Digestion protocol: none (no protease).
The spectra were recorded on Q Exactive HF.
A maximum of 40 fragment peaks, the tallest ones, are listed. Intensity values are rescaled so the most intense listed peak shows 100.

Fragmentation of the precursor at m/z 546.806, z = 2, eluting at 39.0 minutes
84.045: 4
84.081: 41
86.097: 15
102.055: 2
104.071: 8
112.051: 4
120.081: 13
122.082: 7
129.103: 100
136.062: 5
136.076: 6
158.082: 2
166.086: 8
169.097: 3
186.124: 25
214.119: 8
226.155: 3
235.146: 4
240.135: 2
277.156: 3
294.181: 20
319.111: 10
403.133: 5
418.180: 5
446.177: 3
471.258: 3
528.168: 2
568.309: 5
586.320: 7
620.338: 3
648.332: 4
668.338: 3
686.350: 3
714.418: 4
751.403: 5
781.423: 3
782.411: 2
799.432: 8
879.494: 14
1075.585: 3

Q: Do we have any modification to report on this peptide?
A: No, there is none to report.

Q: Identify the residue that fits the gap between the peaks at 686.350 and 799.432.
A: The gap equals 113.082 and corresponds to leucine or isoleucine (L/I), which has a residue mass of 113.084.

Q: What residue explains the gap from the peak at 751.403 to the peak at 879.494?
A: Measured gap 128.091 versus residue mass 128.095: a match to lysine (K).

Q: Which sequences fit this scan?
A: NVKENTIKF (confidence 99%)

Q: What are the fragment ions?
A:
| m/z | ion |
|---|---|
| 84.045 | immonium E-H2O |
| 84.081 | immonium K-NH3 |
| 86.097 | immonium L/I |
| 102.055 | immonium E |
| 120.081 | immonium F |
| 166.086 | y1 |
| 186.124 | a2 |
| 214.119 | b2 |
| 277.156 | y2-NH3 |
| 294.181 | y2 |
| 471.258 | b4 |
| 668.338 | b6-H2O |
| 686.350 | b6 |
| 751.403 | y6 |
| 781.423 | b7-H2O |
| 782.411 | b7-NH3 |
| 799.432 | b7 |
| 879.494 | y7 |

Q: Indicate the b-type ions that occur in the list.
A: b2, b4, b6 and b7.